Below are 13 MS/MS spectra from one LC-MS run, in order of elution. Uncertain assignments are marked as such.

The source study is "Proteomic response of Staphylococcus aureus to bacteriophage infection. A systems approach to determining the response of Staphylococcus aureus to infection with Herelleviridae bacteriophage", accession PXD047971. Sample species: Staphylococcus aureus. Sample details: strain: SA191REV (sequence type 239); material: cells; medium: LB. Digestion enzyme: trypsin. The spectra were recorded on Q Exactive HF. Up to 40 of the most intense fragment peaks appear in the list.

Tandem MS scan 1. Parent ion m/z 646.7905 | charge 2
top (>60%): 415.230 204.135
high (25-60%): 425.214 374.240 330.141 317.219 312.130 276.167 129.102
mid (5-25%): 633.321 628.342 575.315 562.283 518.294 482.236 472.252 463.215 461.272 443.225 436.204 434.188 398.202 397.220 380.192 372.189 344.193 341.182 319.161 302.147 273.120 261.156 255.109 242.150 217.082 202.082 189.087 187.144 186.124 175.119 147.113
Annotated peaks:
y1-H2O+	129.102
y1+	147.113
a2+	189.087
b2+	217.082
y2+	261.156
y7-H2O++	372.189
y4+	463.215
y5+	562.283
y6+	633.321
Putative IDs:
  SESNNQAVSDNK, 90%

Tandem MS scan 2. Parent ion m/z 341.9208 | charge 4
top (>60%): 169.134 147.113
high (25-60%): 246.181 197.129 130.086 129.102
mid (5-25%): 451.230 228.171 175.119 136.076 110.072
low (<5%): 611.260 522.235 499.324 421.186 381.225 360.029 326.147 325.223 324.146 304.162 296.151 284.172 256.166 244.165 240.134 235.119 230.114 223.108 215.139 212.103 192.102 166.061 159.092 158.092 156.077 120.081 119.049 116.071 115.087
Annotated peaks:
imm(H)	110.072
y1-H2O+	129.102
y1-NH3+	130.086
y1+	147.113
imm(W)	159.092
y2+	284.172
a2+	296.151
b2+	324.146
int. PNN	326.147
y3+	381.225
Putative IDs:
  HWPTHPNNPHK, 90%

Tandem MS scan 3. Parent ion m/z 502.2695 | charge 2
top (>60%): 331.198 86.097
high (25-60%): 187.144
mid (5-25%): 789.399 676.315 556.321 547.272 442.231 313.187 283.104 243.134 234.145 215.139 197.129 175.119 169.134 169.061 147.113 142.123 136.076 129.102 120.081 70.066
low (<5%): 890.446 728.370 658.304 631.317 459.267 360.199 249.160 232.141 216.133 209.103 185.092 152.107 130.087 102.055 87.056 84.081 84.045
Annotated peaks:
imm(P)	70.066
imm(E-H2O)	84.045
imm(K-NH3)	84.081
imm(L/I)	86.097
imm(E)	102.055
y1-H2O+	129.102
y1-NH3+	130.087
y1+	147.113
int. PS	185.092
a2+	187.144
b2-H2O+	197.129
b2+	215.139
y2-H2O+	216.133
y2+	234.145
int. LE	243.134
y3-H2O+	313.187
y3+	331.198
y4-H2O+	442.231
y5+	547.272
y6-H2O+	658.304
y6+	676.315
y7+	789.399
y8+	890.446
Putative IDs:
  ITLESEPSK, 99%

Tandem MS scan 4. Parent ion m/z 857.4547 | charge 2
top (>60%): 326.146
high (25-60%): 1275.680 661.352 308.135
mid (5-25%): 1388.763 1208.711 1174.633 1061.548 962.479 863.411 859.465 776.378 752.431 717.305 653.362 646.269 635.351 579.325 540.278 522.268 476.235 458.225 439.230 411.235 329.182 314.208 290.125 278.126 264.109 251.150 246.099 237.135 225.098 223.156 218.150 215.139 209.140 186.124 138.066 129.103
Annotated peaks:
y1-H2O+	129.103
int. GK	186.124
int. IT	215.139
y2+	218.150
int. HI-CO	223.156
int. SH	225.098
int. HI	251.150
b3-H2O+	308.135
int. TIV	314.208
b3+	326.146
y3-H2O+	329.182
a4+	411.235
b4+	439.230
y4-H2O+	458.225
y4+	476.235
b5-H2O+	522.268
b5+	540.278
b6-H2O+	635.351
b6+	653.362
y6+	661.352
b7+	752.431
y7+	776.378
y8+	863.411
y9+	962.479
y10+	1061.548
y11+	1174.633
y12+	1275.680
y13+	1388.763
Putative IDs:
  TSHITIVVSDGKEEAK, 99%

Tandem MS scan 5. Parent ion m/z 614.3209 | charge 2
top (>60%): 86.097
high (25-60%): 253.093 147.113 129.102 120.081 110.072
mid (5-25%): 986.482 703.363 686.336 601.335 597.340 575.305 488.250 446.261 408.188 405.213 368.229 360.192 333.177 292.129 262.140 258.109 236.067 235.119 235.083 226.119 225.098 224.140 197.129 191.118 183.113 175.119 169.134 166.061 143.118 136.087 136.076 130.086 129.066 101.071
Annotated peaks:
imm(L/I)	86.097
imm(Q)	101.071
imm(H)	110.072
y1-H2O+	129.102
y1-NH3+	130.086
imm(Y)	136.076
y1+	147.113
int. PV-CO	169.134
int. PV	197.129
a2+	225.098
b2-H2O+	235.083
int. HP	235.119
b2+	253.093
y2+	262.140
int. YQ	292.129
int. PVY	360.192
int. YQL	405.213
int. PVYQ	488.250
int. PVYQL	601.335
Putative IDs:
  DHPVYQLIDK, 90%

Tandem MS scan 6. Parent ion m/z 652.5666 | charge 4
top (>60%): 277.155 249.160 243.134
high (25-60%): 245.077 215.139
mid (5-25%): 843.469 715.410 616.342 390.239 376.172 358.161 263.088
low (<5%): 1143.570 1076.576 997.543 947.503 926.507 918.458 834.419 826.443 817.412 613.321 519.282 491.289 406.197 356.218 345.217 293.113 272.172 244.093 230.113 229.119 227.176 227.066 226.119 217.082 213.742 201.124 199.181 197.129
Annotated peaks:
b2+	230.113
y2+	272.172
y5+	613.321
y7+	817.412
y8+	918.458
y10+	1143.570
Putative IDs:
  TQQNSHGNQIQDIPQTGFFGHPR, 90%

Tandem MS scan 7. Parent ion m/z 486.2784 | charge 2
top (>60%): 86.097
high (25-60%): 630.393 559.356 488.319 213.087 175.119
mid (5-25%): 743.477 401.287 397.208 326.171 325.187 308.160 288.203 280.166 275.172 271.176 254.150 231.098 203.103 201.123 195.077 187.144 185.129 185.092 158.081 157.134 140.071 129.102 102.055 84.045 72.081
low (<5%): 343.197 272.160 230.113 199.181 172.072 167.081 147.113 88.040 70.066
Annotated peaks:
imm(L/I)	86.097
imm(D)	88.040
y1-H2O+	129.102
y1+	147.113
b2+	172.072
y3+	275.172
Putative IDs:
  NGDILALAGK, 80%
  NGDILAIAGK, 10%

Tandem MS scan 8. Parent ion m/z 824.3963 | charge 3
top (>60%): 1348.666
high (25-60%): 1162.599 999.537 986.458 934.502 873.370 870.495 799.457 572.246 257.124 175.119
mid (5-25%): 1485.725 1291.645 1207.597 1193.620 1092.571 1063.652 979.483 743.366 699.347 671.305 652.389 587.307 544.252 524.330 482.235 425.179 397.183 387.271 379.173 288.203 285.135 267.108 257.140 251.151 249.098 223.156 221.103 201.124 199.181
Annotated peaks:
y1+	175.119
int. LH-CO	223.156
int. EH-H2O	249.098
int. LH	251.151
int. HF-CO	257.140
int. EH	267.108
int. HF	285.135
y2+	288.203
y3+	387.271
a4+	397.183
b4+	425.179
y4+	524.330
a5+	544.252
b5+	572.246
y5+	652.389
y12++	743.366
y6+	799.457
y7+	870.495
b8+	873.370
b9+	986.458
y8+	999.537
y9+	1162.599
y10+	1291.645
y11+	1348.666
y12+	1485.725
Putative IDs:
  GTEHFVSDLHGEYEAFQHVLR, 99%

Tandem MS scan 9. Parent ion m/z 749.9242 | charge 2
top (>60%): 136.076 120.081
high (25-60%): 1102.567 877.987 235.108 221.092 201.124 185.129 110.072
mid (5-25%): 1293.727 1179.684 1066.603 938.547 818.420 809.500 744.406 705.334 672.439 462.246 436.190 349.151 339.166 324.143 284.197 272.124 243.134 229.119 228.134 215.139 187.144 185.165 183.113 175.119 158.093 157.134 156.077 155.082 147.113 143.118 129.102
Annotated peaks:
a2+	157.134
y1-NH3+	158.093
y1+	175.119
b2+	185.129
b3+	284.197
y6+	705.334
y7+	818.420
y11+	1102.567
Putative IDs:
  AIVIGGGLLGLEC(+57.02)AR, 90%
Further peaks fit a co-eluting peptide: LSNNIEINAYIPGIGHNLQEHSVVLVR [z=4] - b2+ 201.124, y6+ 672.439, y7+ 809.500, y8+ 938.547, y9+ 1066.603, y10+ 1179.684, y11+ 1293.727

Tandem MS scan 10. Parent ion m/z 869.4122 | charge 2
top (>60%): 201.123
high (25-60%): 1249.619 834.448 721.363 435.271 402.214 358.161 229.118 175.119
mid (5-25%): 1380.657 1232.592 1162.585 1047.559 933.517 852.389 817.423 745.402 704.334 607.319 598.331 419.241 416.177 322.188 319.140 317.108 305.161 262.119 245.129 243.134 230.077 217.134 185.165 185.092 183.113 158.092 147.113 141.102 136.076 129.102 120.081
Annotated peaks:
imm(F)	120.081
y1-NH3+	158.092
y1+	175.119
a2+	201.123
b2+	229.118
int. DN	230.077
int. LE	243.134
y2-NH3+	305.161
int. SDN	317.108
y2+	322.188
b3+	358.161
int. SDNV	416.177
y3+	435.271
y5+	607.319
y6-NH3+	704.334
y6+	721.363
y7-NH3+	817.423
y7+	834.448
y8+	933.517
y9+	1047.559
y10+	1162.585
y11-NH3+	1232.592
y11+	1249.619
y12+	1380.657
Putative IDs:
  DLEMSDNVLNGDLFR, 99%

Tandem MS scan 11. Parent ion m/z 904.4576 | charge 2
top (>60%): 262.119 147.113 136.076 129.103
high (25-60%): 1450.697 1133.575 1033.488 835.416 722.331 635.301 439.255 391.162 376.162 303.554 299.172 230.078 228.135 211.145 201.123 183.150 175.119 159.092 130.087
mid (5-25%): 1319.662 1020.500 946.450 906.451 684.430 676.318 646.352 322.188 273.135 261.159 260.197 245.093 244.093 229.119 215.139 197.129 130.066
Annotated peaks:
y1-H2O+	129.103
y1-NH3+	130.087
y1+	147.113
imm(W)	159.092
b2-NH3+	245.093
b2+	262.119
int. LNA	299.172
b3+	376.162
y6+	635.301
y7+	722.331
y8+	835.416
y9+	906.451
y10+	1020.500
y11+	1133.575
Putative IDs:
  FNNWILNAISGSQTDK, 90%

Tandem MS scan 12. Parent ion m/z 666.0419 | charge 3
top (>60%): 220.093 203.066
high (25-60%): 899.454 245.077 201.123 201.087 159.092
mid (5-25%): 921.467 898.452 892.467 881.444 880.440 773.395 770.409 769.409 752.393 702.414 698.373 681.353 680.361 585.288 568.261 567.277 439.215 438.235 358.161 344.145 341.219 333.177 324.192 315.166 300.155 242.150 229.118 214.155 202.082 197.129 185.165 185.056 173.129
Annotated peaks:
a2+	173.129
b2+	201.123
y13-NH3++	698.373
y6+	702.414
Putative IDs:
  ISLNGVPISNDAIVELVSR, 60%

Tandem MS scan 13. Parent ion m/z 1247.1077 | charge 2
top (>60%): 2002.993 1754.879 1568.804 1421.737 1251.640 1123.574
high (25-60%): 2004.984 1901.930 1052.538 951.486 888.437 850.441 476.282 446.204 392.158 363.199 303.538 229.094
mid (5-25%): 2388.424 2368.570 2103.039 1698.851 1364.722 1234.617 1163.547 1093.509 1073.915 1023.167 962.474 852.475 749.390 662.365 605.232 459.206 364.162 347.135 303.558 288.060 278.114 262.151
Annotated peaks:
b3+	229.094
y2+	262.151
int. NY	278.114
y3+	363.199
a4+	364.162
b4+	392.158
y4+	476.282
y5+	662.365
y6+	749.390
y7+	850.441
y8+	951.486
y9+	1052.538
y10+	1123.574
y11-NH3+	1234.617
y11+	1251.640
y12+	1364.722
y13+	1421.737
y14+	1568.804
y16+	1754.879
y17+	1901.930
y18+	2002.993
Putative IDs:
  GGNYVTFGEFGLQATTTSWITSR, 99%